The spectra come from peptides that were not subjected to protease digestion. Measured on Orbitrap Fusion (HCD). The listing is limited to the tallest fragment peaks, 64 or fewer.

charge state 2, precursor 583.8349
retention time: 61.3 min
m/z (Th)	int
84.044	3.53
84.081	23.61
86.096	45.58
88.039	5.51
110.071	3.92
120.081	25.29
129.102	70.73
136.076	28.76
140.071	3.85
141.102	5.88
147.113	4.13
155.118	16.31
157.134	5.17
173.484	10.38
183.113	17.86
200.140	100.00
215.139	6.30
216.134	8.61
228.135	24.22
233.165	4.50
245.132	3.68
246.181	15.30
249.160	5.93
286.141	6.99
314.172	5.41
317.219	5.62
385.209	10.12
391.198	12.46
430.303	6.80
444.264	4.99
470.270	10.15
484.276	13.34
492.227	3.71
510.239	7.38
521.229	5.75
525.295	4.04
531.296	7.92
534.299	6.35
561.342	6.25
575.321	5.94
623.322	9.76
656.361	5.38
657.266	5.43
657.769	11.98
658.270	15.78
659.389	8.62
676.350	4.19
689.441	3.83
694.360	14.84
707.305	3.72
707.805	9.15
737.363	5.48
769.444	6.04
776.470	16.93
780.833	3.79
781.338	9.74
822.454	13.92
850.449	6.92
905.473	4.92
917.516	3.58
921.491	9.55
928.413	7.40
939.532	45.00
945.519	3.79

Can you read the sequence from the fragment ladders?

Precursor m/z = 583.8349, charge = 2+, neutral mass = 1165.655 Da.

y ions, from the C-terminus, starting at water plus a proton (19.018):
y2 246.181: +227.163 = a gap that may be K + V (this step gives no order)
y3 317.219: +71.038 = A
y4 430.303: +113.084 = L/I
y5 561.342: +131.039 = M
y6 689.441: +128.099 = K
y7 776.470: +87.029 = S
y8 939.532: +163.062 = Y
Last y ion to MH+: 227.13 = a gap that may be A + R, or L/I + N, or Q + V (this step gives no order)

b ions, from the N-terminus, starting at a proton (1.007):
b2 228.135: +227.128 = a gap that may be A + R, or L/I + N, or Q + V (this step gives no order)
b3 391.198: +163.063 = Y
b? 737.363: +346.165 = an unresolved gap
b? 850.449: +113.086 = L/I
b? 921.491: +71.042 = A
Remaining mass between the last b ion and MH+ - H2O: 227.16 = a gap that may be K + V (this step gives no order)

Together the steps give <227.128>YSKMLA<227.163>, with each open stretch written as its mass. Any L could be I.

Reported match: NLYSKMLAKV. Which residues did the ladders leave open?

NL accounts for the 227.128 gap (calc. 227.127).
KV accounts for the 227.163 gap (calc. 227.163).
Its calculated mass is 1165.653 Da, and the precursor gives 1165.655.

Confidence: confident, 99%
Ion assignments:
84.081,Imm-K-17
86.096,Imm-L/I
136.076,Imm-Y
200.140,a2
216.134,internal SK
228.135,b2
245.132,internal ML
246.181,y2
317.219,y3
391.198,b3
430.303,y4
444.264,internal KMLA
470.270,y8^2
510.239,internal YSKM
525.295,b9^2
561.342,y5
575.321,p-17^2
689.441,y6
737.363,b6
776.470,y7
822.454,a7
850.449,b7
921.491,b8
939.532,y8